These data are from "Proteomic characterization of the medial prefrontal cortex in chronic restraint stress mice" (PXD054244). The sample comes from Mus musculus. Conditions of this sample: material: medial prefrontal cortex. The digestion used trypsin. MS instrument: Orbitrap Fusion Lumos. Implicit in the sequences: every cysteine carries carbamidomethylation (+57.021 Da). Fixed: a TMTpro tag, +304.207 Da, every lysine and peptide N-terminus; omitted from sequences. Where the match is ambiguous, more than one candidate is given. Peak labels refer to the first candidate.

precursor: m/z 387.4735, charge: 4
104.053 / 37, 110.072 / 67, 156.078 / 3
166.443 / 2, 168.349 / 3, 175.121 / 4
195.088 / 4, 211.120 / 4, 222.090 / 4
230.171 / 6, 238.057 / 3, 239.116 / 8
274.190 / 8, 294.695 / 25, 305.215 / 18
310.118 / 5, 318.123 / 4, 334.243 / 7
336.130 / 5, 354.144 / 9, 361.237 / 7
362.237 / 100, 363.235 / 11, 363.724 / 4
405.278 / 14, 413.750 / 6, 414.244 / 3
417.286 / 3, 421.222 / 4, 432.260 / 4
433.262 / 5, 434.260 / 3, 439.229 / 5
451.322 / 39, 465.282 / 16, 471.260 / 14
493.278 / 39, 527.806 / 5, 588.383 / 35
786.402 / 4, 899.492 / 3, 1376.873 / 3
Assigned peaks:
  451.322 y1+
  588.383 y2+
  294.695 y2++
  413.750 y4++
  471.260 y5++
  527.806 y6++
  362.237 b1+
  493.278 b2+
  334.243 a1+
  465.282 a2+
  211.120 int. TH-CO
  239.116 int. TH
  336.130 int. DTH-H2O
  354.144 int. DTH
  104.053 imm. M
  110.072 imm. H
  305.215 tag ion
Sequence: GMLDTHHK
How sure: 0.99
Mods: only the fixed ones
Precursor mass error: +4.3 ppm
Share of listed intensity explained: 79%
Cleavages seen: 6 of 7
Organism: Mus musculus